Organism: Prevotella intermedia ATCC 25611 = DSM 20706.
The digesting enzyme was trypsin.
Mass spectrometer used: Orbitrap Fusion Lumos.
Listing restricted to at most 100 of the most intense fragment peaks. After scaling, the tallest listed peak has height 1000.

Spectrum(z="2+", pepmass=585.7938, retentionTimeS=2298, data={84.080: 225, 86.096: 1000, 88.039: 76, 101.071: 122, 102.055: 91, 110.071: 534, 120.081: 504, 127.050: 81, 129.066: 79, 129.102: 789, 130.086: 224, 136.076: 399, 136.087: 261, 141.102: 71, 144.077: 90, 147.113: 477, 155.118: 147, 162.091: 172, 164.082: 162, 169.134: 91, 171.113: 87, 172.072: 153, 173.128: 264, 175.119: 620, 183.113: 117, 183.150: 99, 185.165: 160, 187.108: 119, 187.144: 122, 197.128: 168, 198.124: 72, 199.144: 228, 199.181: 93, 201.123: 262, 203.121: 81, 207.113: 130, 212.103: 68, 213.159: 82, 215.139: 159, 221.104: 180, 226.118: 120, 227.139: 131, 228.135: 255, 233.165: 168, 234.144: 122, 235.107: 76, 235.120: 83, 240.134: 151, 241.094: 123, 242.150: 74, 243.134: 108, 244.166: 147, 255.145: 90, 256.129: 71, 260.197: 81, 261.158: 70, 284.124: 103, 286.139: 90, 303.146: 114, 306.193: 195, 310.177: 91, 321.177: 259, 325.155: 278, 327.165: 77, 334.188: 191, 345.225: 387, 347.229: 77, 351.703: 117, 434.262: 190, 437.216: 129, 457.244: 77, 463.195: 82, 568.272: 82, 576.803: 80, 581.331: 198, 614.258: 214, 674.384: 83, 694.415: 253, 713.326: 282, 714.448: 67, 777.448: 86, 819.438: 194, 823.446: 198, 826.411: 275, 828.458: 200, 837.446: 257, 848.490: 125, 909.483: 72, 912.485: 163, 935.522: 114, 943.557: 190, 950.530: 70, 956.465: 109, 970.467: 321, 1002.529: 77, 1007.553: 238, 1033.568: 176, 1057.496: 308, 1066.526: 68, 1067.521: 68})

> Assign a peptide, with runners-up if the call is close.
  NGSAM(ox)LFLSSK (high)

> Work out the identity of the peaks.
imm K-NH3 84.080, imm L/I 86.096, imm F 120.081, y1-H2O 129.102, y1-NH3 130.086, a2 144.077, y1 147.113, b2 172.072, y2 234.144, b3-H2O 241.094, y3 321.177, y4 434.262, y5 581.331, y6 694.415, y7-CH4SO 777.448, y7-H2O 823.446, y8-CH4SO 848.490, y8 912.485, y9-CH4SO 935.522

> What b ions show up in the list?
b2.

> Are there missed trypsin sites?
None were missed.